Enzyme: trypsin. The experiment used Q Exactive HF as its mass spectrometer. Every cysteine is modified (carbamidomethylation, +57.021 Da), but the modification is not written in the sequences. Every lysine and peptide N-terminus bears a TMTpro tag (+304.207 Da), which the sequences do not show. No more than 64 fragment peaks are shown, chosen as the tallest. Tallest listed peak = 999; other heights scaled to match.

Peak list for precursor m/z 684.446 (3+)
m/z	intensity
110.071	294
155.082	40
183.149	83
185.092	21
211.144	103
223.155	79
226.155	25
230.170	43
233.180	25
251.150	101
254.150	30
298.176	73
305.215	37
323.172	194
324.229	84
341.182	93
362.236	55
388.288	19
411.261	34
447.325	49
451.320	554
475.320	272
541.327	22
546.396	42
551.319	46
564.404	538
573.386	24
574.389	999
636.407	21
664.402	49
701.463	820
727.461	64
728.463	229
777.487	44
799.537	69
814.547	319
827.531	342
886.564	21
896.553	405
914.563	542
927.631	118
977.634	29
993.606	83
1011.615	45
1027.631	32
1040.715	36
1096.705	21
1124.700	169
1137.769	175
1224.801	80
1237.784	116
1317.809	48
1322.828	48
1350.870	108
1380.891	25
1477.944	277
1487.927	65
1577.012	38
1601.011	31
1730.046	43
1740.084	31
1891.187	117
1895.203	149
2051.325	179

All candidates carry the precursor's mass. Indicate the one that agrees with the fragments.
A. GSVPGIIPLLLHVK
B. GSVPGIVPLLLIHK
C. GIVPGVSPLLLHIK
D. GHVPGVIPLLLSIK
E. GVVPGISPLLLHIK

C
The counts of b and y ions that match are 3 for A, 13 for B, 23 for C, 5 for D and 17 for E.

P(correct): 99%
Interpreted peaks:
ion	m/z
b3	574.389
y3	701.463
y1	451.320
b7	914.563
y2	564.404
b7-H2O	896.553
b6	827.531
y4	814.547
Imm-H	110.071
y11	1477.944
b2	475.320
b5	728.463
prec	2051.325
y7	1137.769
b9	1124.700
y5	927.631
b10	1237.784
b11	1350.870
internal PL	211.144
internal LH	251.150
internal PGVS	341.182
internal PLL	324.229
internal PL-CO	183.149
b8-H2O	993.606
y8	1224.801
internal LH-CO	223.155
internal SPL	298.176
a6	799.537
b12	1487.927
b1	362.236
a2	447.325
internal PGVSPL	551.319
b8	1011.615
a3	546.396
internal PG	155.082
y12	1577.012
intact tag	305.215
y6	1040.715
internal SPLL	411.261
b13	1601.011
internal VPG	254.150
y10	1380.891
internal SP	185.092
a7	886.564
a9	1096.705